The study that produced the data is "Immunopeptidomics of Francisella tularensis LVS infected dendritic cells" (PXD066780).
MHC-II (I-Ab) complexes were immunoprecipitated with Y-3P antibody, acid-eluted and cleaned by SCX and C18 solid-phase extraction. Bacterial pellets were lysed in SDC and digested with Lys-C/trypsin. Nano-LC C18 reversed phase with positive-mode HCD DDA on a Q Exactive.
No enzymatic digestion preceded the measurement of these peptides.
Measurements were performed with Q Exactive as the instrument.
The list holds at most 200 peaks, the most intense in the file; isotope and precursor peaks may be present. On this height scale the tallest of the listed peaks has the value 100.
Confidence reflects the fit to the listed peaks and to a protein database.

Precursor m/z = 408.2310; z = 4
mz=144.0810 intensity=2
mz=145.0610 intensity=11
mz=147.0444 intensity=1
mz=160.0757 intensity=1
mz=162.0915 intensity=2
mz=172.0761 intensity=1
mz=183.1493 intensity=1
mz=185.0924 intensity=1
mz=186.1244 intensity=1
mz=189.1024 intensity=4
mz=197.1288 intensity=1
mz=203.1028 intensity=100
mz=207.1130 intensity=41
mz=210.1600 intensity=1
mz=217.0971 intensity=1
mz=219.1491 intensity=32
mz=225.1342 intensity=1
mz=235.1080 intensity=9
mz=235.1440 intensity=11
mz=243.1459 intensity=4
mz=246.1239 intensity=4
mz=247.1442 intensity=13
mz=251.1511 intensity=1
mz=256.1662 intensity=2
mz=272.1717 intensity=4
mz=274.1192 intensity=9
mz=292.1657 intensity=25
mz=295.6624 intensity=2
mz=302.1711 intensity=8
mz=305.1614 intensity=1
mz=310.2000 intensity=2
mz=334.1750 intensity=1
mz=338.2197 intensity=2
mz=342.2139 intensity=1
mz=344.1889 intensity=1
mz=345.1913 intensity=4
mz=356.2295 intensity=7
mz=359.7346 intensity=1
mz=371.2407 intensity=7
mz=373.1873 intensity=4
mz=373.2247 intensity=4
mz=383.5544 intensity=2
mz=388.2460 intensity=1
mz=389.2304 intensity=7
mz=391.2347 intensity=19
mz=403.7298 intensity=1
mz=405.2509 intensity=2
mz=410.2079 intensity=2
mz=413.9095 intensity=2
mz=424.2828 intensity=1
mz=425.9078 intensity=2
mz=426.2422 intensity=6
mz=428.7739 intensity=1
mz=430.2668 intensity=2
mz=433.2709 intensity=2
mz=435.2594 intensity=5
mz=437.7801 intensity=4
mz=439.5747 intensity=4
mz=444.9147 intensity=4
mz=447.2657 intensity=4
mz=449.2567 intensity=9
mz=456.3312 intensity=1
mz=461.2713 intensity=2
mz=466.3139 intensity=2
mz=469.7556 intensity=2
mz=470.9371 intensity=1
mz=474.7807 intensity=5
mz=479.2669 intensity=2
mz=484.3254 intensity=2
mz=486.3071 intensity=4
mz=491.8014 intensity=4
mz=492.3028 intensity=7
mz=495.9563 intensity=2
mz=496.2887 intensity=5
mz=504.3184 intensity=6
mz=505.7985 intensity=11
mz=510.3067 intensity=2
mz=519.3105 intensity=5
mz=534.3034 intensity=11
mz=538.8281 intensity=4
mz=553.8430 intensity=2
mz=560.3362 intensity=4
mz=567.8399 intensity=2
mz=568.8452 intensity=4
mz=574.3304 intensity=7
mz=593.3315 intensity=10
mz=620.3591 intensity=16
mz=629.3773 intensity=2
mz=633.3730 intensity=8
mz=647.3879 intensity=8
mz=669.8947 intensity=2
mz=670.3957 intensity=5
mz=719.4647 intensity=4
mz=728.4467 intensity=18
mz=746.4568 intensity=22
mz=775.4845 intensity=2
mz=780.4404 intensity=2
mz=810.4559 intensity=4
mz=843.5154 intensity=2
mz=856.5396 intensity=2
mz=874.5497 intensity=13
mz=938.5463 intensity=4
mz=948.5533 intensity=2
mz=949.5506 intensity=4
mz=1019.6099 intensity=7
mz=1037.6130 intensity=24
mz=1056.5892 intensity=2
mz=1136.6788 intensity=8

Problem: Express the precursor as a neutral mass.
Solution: With 1.00728 as the proton mass, (m/z − 1.00728) × 4 = 1628.895 Da.

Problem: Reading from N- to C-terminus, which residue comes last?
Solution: S = serine.

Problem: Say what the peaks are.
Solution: 203.10: y2 | 302.17: y3 | 430.27: y4 | 593.33: y5 | 948.55: y9 | 474.78: y9^2+ | 538.83: y10^2+ | 620.36: y11^2+ | 413.91: y11^3+ | 669.89: y12^2+ | 495.96: y13^3+ | 145.06: b2 | 185.09: y2-18 | 274.12: b3-18 | 373.19: b4-18 | 403.73: precursor-18^4+ | 243.15: internal KGG | 334.18: internal SFV | 356.23: internal GGKI | 371.24: internal KGGK | 391.23: internal VYK | 405.25: internal KIY | 410.21: internal FVY | 504.32: internal IYKV

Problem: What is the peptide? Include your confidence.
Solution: GSFVYKGGKIYKVPS
How sure: very high

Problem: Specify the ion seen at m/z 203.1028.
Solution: Peak m/z 203.1028 -> y2: the last 2 residues (PS), charge 1+.

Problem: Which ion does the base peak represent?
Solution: At m/z 203.1028 the ion is y2, which denotes the last 2 residues (PS), charge 1+.